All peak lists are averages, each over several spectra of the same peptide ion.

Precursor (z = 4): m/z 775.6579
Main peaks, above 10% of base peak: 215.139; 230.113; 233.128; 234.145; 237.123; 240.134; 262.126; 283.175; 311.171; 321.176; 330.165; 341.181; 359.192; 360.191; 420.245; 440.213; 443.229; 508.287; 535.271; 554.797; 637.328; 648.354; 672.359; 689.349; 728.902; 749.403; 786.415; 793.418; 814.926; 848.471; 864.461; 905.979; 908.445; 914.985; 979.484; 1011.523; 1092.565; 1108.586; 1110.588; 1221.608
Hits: {"IGSTIKTDREIELDGVTYPYVTIDVSSK": "99%"}
Chemical formula: C137H223N33O48
Intensity explained: 61%
Protein match: Large ribosomal subunit protein bL31B (ykgM, P0A7N1)
Organism: Escherichia coli
Residues whose order the peaks leave open: I1-T4, I5-E12, P19-Y20, S27-K28
Matched peaks: internal TI at 215.139 | y2+ at 234.145 | b3-H2O+ at 240.134 | y3+ at 321.176 | internal TID at 330.165 | b4-H2O+ at 341.181 | b4+ at 359.192 | internal PYV at 360.191 | y4+ at 420.245 | y5+ at 535.271 | y10++ at 554.797 | y6+ at 648.354 | b12++ at 672.359 | internal PYVTID at 689.349 | b13++ at 728.902 | y7+ at 749.403 | b14++ at 786.415 | b15++ at 814.926 | y8+ at 848.471 | b16++ at 864.461 | b17-H2O++ at 905.979 | b17++ at 914.985 | y10+ at 1108.586

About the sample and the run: The sample is from Escherichia coli. Fragmentation | HCD.